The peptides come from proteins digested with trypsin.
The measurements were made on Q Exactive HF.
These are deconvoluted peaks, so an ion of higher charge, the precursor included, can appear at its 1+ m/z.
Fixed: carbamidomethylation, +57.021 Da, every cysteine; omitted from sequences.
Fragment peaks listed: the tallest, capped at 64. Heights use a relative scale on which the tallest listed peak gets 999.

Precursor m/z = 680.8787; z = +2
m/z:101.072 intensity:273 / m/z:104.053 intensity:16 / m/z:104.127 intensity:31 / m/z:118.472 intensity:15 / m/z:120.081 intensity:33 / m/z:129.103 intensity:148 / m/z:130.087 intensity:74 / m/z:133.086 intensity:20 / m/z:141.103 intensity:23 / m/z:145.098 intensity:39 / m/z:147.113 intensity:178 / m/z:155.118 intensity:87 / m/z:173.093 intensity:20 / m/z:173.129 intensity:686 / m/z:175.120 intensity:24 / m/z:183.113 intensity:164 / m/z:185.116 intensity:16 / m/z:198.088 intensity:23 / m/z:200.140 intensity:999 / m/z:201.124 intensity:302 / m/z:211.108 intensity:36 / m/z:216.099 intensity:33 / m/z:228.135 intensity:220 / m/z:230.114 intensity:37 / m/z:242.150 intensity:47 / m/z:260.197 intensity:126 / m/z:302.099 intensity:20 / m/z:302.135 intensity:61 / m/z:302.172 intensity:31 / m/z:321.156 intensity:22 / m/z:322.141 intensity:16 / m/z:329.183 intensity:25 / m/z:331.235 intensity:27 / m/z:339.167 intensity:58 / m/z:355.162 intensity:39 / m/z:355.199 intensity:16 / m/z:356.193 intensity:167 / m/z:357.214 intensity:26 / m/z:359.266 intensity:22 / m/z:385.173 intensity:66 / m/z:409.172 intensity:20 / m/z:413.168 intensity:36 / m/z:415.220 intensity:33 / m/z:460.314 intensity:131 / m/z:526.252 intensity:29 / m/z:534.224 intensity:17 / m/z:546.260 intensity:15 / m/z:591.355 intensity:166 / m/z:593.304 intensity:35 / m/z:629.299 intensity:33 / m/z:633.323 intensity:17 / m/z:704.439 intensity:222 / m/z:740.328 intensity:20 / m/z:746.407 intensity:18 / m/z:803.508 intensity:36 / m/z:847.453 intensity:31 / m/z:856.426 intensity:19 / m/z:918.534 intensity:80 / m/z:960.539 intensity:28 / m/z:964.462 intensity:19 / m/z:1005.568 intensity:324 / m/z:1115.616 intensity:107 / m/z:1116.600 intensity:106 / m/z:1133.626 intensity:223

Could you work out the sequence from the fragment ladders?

From precursor m/z 680.8787 and charge 2+, the neutral mass comes to 1359.743 Da.

The y ladder begins at 19.018 (water plus a proton) and is read from the C-terminus:
y1 147.113: +128.095 = K
y2 260.197: +113.084 = L/I
y3 359.266: +99.069 = V
y4 460.314: +101.048 = T
y5 591.355: +131.041 = M
y6 704.439: +113.084 = L/I
y7 803.508: +99.069 = V
y8 918.534: +115.026 = D
y9 1005.568: +87.034 = S
y10 1133.626: +128.058 = Q
Mass difference, last y ion to MH+: 227.12 = possibly A + R, or L/I + N, or Q + V (order not shown)

Start at 1.007 (a proton) and follow the b series from the N-terminus:
b2 228.135: +227.128 = possibly A + R, or L/I + N, or Q + V (order not shown)
b3 356.193: +128.058 = Q

These singly charged ions give only part of the sequence: {227.128}QSDVLMTVLK. L is written for L/I.

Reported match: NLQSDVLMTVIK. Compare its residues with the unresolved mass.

NL accounts for the 227.128 gap (calc. 227.127).
The whole peptide comes to 1359.743 Da, against 1359.743 measured.

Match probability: 99%
Peak labels: y1 147.113 | y2 260.197 | y3 359.266 | y4 460.314 | y5 591.355 | y6 704.439 | y7 803.508 | y8 918.534 | y9 1005.568 | y10 1133.626 | b2 228.135 | b3 356.193 | y1-H2O 129.103 | y1-NH3 130.087 | y10-H2O 1115.616 | y10-NH3 1116.600 | b2-NH3 211.108 | b3-NH3 339.167 | a2 200.140 | int(TV-CO) 173.129 | int(TV-H2O) 183.113 | int(QS-H2O) 198.088 | int(TV) 201.124 | int(QS) 216.099 | int(LQ) 242.150 | int(SDV) 302.135 | int(LQS) 329.183 | int(SDVL) 415.220 | imm(Q) 101.072 | imm(M) 104.053